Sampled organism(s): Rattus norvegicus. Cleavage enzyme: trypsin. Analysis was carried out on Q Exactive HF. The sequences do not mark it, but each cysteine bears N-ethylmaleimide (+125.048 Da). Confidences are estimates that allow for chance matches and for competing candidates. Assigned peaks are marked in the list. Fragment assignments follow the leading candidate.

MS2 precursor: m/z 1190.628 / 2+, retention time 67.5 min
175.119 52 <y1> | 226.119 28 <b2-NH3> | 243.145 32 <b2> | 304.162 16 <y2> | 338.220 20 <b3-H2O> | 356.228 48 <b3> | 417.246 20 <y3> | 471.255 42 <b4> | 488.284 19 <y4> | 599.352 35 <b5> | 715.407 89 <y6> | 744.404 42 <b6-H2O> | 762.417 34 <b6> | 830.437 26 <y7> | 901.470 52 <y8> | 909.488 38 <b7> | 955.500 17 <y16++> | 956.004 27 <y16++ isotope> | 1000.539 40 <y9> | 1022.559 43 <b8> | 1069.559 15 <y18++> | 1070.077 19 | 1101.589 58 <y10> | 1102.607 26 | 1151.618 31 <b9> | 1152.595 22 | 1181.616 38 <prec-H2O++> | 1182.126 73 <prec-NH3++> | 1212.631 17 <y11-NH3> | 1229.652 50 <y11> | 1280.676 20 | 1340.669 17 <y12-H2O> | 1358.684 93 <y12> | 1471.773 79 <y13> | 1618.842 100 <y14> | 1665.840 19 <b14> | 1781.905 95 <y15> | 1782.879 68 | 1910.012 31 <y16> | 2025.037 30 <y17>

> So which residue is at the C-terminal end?
Arginine, symbol R.

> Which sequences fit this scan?
NKLDKYFLEQTVADNLALER - firm, 99%

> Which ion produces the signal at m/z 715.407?
Ion y6 is the peak at m/z 715.407: the last 6 residues (NLALER), charge 1+.

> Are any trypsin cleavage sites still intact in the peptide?
Cleavage did not occur after K2 and K5; the total is 2.